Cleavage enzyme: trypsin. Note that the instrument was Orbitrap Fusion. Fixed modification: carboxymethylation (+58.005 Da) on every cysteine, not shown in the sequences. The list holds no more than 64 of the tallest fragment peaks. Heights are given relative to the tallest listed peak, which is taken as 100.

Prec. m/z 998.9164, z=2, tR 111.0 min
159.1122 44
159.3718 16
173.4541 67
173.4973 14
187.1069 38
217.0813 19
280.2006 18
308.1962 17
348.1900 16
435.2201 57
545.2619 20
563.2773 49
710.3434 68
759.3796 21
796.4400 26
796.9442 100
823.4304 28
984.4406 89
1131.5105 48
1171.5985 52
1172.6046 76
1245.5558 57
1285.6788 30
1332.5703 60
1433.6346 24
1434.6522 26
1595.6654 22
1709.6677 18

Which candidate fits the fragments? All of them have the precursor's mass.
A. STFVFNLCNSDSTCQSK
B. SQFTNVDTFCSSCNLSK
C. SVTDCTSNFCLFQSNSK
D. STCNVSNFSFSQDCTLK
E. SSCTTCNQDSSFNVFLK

C; SVTDCTSNFCLFQSNSK.

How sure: 99%
Ion assignments:
y3 348.1900
y4 435.2201
y5 563.2773
y6 710.3434
y7 823.4304
y8 984.4406
y9 1131.5105
y10 1245.5558
y11 1332.5703
y12 1433.6346
y14 1709.6677
b2 187.1069
y5-H2O 545.2619
a2 159.1122
internal-TD 217.0813